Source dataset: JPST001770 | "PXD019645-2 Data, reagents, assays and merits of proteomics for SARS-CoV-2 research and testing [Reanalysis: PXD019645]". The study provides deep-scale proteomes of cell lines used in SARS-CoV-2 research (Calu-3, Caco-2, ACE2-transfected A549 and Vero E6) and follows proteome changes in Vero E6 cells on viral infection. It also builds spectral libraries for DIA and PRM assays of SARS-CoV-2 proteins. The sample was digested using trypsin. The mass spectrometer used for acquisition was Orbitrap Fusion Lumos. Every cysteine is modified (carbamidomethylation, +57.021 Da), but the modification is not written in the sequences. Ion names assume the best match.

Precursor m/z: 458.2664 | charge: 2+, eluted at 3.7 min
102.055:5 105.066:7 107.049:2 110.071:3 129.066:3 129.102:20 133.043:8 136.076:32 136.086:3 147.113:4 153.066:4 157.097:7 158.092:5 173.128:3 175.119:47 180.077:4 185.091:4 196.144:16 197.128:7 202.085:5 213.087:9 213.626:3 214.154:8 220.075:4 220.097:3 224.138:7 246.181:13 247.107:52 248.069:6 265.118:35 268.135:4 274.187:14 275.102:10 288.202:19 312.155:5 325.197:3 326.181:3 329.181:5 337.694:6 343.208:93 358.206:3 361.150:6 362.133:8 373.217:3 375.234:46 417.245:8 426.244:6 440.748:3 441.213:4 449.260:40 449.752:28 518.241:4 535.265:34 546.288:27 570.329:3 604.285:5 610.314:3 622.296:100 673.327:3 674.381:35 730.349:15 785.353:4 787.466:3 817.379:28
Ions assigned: 102.055 immonium E; 158.092 y(1)-NH3; 175.119 y(1); 214.154 a(2); 224.138 b(2)-H2O; 288.202 y(2); 329.181 y(5)-NH3²⁺; 337.694 y(5)²⁺; 417.245 y(3); 449.260 parent-H2O²⁺; 449.752 parent-NH3²⁺; 546.288 y(4); 610.314 b(5)-H2O; 674.381 y(5); 787.466 y(6)
Proposed sequence: QLKEELR
Certainty: confident, 99%
Other candidates: none close
Chemical formula: C39H70N12O13
Monoisotopic mass: 914.5185 Da
Precursor error: -0.3 ppm
Explained intensity: 27%
Backbone bonds with an ion: 6 of 6
Precursor neutral mass: 914.518 Da